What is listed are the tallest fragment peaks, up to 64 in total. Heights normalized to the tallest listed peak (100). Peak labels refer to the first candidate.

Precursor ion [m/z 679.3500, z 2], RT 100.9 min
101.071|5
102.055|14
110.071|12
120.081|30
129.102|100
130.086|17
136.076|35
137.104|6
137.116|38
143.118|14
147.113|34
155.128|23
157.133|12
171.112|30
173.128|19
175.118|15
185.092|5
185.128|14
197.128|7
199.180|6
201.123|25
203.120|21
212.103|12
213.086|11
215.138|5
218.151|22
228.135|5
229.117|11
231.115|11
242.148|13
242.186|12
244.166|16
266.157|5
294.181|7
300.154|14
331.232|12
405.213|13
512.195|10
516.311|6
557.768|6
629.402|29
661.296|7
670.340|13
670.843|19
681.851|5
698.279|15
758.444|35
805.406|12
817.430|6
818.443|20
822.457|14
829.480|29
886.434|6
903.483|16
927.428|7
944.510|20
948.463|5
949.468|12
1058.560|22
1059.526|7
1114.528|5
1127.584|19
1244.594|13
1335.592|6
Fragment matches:
102.06: Imm-E
129.10: y1-H2O
130.09: y1-NH3
143.12: a2
147.11: y1
171.11: b2
201.12: y2-NH3
218.15: y2
300.15: b3
331.23: y3
512.20: b5-NH3
516.31: y5
629.40: y6
670.34: p-H2O²⁺
670.84: p-NH3²⁺
758.44: y7
829.48: y8
944.51: y9
1058.56: y10
1244.59: y12
Sequences that fit: {"LGENN(deam)AELNALAK": "fairly confident", "LGEN(deam)NAELNALAK": "doubtful"}
Too few site-determining ions to place the modification firmly.
PTMs: deamidation on N5
Explained intensity: 47%
Cleavages seen: 11 of 12
Protein: Carboxypeptidase B (CPB1, P15086)
Precursor neutral mass: 1356.685 Da
Stretches of unproven order: N9-A10

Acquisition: The sample was prepared from Homo sapiens. Protease: trypsin. Precursor fragmentation: HCD.